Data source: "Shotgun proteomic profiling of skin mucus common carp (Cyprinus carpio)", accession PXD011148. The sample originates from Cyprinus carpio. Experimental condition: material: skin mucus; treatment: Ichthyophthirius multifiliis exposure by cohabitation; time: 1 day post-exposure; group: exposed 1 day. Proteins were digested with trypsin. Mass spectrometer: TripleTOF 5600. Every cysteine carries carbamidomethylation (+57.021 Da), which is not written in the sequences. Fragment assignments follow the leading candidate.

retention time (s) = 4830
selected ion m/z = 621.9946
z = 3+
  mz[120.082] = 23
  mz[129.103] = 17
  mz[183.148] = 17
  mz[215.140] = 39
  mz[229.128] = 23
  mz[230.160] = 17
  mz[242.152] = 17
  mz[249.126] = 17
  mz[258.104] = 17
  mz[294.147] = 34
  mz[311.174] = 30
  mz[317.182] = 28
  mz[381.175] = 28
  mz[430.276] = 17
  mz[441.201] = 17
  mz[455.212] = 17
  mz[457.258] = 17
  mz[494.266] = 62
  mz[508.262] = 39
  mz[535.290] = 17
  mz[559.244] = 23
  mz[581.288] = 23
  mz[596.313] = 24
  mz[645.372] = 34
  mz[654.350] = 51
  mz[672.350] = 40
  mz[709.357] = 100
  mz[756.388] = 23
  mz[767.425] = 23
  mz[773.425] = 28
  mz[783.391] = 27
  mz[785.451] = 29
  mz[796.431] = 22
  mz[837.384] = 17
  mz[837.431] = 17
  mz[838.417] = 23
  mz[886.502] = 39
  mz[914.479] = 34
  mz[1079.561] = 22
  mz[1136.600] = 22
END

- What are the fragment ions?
  294.15 [y2], 381.18 [y3], 494.27 [y4], 709.36 [y6], 1079.56 [y9], 215.14 [b2], 672.35 [b6], 785.45 [b7], 914.48 [b8], 129.10 [y1-H2O], 317.18 [y3-CH4SO], 886.50 [y8-CH4SO], 654.35 [b6-H2O], 767.43 [b7-H2O], 242.15 [internal-LQ]

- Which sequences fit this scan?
  1) TLQSLEIELQSQLSM(+15.99)K 0.95